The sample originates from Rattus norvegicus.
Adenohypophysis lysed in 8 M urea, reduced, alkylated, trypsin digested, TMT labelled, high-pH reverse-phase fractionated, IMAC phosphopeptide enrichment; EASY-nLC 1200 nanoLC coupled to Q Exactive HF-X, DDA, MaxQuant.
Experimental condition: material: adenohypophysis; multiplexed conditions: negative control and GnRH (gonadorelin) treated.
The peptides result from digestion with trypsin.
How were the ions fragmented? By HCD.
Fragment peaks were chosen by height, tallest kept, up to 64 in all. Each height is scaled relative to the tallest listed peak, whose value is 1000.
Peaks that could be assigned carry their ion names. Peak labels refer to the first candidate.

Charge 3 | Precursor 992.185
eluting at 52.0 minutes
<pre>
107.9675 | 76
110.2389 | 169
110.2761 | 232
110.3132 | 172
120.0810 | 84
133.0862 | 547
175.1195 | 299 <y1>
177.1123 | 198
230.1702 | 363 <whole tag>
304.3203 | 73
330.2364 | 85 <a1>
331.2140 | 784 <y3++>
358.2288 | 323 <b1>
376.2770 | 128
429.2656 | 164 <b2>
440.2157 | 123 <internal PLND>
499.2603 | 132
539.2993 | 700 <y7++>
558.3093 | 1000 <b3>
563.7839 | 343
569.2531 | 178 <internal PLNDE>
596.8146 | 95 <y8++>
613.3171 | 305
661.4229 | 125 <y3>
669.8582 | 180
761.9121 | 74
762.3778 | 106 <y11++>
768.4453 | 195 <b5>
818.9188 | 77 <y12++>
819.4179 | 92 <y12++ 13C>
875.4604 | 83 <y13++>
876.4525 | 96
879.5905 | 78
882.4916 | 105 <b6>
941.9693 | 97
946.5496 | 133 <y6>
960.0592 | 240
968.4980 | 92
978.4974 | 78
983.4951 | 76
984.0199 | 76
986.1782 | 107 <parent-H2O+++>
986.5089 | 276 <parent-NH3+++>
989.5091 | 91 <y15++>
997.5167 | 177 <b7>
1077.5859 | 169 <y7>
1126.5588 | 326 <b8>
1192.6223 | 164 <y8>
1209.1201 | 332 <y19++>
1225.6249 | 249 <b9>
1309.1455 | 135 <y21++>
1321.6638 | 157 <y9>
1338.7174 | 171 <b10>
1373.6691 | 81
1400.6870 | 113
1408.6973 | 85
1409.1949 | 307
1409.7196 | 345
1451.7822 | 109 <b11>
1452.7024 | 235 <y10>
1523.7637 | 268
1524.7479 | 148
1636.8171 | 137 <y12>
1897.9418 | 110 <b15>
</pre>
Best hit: (tmt)-QAEPLNDEVLLAMEDMGLDK(tmt)ER (high, 99%)
Modified residues: a TMT 6/10/11-plex tag on the N-terminus and a TMT 6/10/11-plex tag on K20
Molecular formula: C121[13C]8H214N30[15N]2O43S2
Explained intensity: 62%
Bonds covered: 17 of 21
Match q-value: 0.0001
Source protein: Serine/threonine-protein kinase SIK3 (Sik3, M0RD40)
Taxon: Rattus norvegicus
Observed mass: 2973.533 Da
Order taken from the database: P4-L5, G17-D19, K20-E21